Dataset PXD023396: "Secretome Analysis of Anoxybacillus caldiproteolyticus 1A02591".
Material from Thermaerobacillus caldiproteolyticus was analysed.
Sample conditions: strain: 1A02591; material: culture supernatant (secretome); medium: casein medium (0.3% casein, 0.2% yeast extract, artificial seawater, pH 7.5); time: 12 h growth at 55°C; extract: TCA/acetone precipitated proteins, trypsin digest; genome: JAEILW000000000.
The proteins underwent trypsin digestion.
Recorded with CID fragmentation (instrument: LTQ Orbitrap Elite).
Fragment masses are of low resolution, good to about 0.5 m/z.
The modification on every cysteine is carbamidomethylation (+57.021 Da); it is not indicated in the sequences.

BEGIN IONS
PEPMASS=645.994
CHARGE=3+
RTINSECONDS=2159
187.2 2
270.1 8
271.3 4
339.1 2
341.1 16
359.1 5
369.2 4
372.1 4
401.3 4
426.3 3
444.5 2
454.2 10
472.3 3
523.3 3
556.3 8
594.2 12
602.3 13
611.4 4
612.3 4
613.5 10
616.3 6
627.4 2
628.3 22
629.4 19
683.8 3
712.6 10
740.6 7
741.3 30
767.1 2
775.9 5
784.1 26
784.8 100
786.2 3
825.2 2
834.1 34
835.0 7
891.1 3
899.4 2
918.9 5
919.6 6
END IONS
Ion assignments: [(523.3, "y5"), (594.2, "y6"), (899.4, "y9"), (683.8, "y14²⁺"), (712.6, "y15²⁺"), (741.3, "y16²⁺"), (784.8, "y17²⁺"), (834.1, "y18²⁺"), (918.9, "y20²⁺"), (270.1, "b3"), (369.2, "b4"), (627.4, "b8"), (341.1, "a4")]
Peptide candidates:
1. VGLVSGGGSGHEPAHAGYVGK: high, 99%
Molecular formula: C84H130N26O27
Intensity explained: 55%
From protein: phosphoenolpyruvate--glycerone phosphotransferase (HNR31_002858, A0A7V9Z8K9)
Organism: Thermaerobacillus caldiproteolyticus
Observed mass: 1934.960 Da
Order not shown by the fragments: G2-L3, S9-E12, P13-H15, G17-K21